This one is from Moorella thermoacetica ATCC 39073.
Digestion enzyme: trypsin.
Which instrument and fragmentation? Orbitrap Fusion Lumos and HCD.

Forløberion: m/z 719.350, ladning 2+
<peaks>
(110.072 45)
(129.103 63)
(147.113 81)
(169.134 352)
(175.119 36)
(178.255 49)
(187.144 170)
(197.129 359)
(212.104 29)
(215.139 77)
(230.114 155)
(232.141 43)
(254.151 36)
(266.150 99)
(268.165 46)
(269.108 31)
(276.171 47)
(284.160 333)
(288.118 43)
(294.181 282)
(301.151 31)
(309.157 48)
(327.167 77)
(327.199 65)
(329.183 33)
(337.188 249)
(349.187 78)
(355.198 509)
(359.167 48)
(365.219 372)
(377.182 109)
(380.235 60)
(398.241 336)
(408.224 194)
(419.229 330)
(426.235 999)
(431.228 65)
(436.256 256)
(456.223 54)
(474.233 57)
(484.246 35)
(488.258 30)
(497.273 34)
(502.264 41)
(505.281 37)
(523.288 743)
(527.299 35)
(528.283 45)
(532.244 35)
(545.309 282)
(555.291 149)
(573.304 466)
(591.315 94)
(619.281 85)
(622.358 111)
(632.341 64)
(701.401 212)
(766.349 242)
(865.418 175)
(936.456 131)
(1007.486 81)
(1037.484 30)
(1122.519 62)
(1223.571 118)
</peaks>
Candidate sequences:
1. TLTDAAVFSGNEGR, very strong, 99%
Molecular formula: C60H96N18O23
Calculated mass: 1436.6896 Da
Intensity explained: 17%
Cleavages seen: 10 of 13
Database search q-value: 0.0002
Protein: Hydrogenase expression/formation protein HypE (Moth_2176, Q2RGH4)
Protein positions: 39-52
Neutral mass: 1436.685 Da
Ion assignments:
<peaks>
(110.072 45) "?"
(129.103 63) "?"
(147.113 81) "?"
(169.134 352) "?"
(175.119 36) "y1+"
(178.255 49) "?"
(187.144 170) "a2+"
(197.129 359) "b2-H2O+"
(212.104 29) "?"
(215.139 77) "b2+"
(230.114 155) "?"
(232.141 43) "y2+"
(254.151 36) "?"
(266.150 99) "?"
(268.165 46) "?"
(269.108 31) "?"
(276.171 47) "?"
(284.160 333) "?"
(288.118 43) "?"
(294.181 282) "?"
(301.151 31) "?"
(309.157 48) "?"
(327.167 77) "?"
(327.199 65) "?"
(329.183 33) "?"
(337.188 249) "?"
(349.187 78) "?"
(355.198 509) "?"
(359.167 48) "?"
(365.219 372) "?"
(377.182 109) "?"
(380.235 60) "?"
(398.241 336) "?"
(408.224 194) "?"
(419.229 330) "?"
(426.235 999) "?"
(431.228 65) "?"
(436.256 256) "?"
(456.223 54) "?"
(474.233 57) "?"
(484.246 35) "b5-H2O+"
(488.258 30) "?"
(497.273 34) "?"
(502.264 41) "?"
(505.281 37) "?"
(523.288 743) "?"
(527.299 35) "?"
(528.283 45) "?"
(532.244 35) "y5+"
(545.309 282) "?"
(555.291 149) "?"
(573.304 466) "?"
(591.315 94) "?"
(619.281 85) "y6+"
(622.358 111) "?"
(632.341 64) "?"
(701.401 212) "?"
(766.349 242) "y7+"
(865.418 175) "y8+"
(936.456 131) "y9+"
(1007.486 81) "y10+"
(1037.484 30) "?"
(1122.519 62) "y11+"
(1223.571 118) "y12+"
</peaks>